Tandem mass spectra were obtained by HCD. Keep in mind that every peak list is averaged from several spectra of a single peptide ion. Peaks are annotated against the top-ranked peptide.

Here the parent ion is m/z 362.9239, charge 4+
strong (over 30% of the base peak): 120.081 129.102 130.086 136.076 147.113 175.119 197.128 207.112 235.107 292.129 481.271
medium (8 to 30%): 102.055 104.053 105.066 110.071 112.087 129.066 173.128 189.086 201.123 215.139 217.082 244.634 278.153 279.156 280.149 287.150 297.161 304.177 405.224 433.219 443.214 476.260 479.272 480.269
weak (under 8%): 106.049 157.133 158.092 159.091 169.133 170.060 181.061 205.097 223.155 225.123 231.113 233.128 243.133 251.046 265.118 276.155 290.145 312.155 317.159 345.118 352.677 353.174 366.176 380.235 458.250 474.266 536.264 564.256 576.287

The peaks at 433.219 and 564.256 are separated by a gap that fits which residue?
Subtraction gives 131.037, which matches the residue mass of methionine (M) (131.040).

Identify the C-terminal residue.
It is arginine (R).

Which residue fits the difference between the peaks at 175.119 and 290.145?
That is a gap of 115.026, so it matches aspartate (D) (residue mass 115.027).

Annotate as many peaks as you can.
{"120.08": "immonium F", "136.08": "immonium Y", "175.12": "y1", "297.16": "y4^2+", "443.21": "y6^2+", "433.22": "b3", "287.15": "b2-NH3", "304.18": "b2", "102.06": "immonium E", "405.22": "a3", "104.05": "immonium M", "112.09": "immonium R-NH3", "564.26": "b4", "352.68": "y5-H2O^2+", "576.29": "y4-NH3", "290.15": "y2", "158.09": "y1-NH3", "536.26": "a4", "353.17": "y5-H2O^2+ isotope"}

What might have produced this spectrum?
  FREMYEFRDR (99%)

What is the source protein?
Sulfate adenylyltransferase subunit 2 (cysD, P21156), residues 69 to 78.

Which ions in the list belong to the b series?
b2, b3 and b4.

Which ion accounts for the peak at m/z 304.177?
That peak, m/z 304.177, is b2: the first 2 residues (FR), charge 1+.

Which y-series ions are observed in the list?
y1, y2, y4 and y6.